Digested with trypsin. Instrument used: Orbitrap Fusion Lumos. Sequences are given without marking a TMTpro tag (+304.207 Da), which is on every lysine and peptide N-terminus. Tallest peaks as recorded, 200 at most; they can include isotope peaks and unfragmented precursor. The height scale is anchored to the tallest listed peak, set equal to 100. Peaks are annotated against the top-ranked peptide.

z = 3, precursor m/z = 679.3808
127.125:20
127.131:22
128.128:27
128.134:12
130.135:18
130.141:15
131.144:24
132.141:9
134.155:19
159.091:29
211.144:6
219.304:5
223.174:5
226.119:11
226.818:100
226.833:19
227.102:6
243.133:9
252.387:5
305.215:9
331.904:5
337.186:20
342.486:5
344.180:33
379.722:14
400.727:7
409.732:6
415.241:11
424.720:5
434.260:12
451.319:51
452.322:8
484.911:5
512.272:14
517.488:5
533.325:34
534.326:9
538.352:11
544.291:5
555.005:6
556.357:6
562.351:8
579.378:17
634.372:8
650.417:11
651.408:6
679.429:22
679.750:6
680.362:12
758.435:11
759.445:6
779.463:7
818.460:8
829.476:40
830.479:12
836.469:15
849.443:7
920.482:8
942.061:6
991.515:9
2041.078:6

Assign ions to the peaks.
reporter ion = 127.125 | reporter ion = 127.131 | reporter ion = 128.128 | reporter ion = 128.134 | reporter ion = 130.135 | reporter ion = 130.141 | reporter ion = 131.144 | reporter ion = 132.141 | reporter ion = 134.155 | Imm-W = 159.091 | whole tag = 305.215 | b1 = 434.260 | y1 = 451.319 | y1 isotope = 452.322 | b2 = 533.325 | b2 isotope = 534.326 | y2-NH3 = 562.351 | y2 = 579.378 | y3 = 650.417 | b4 = 758.435 | b4 isotope = 759.445 | y4 = 779.463 | b5 = 829.476 | b5 isotope = 830.479

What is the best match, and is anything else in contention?
  EVPQAWLEEAQK | 99%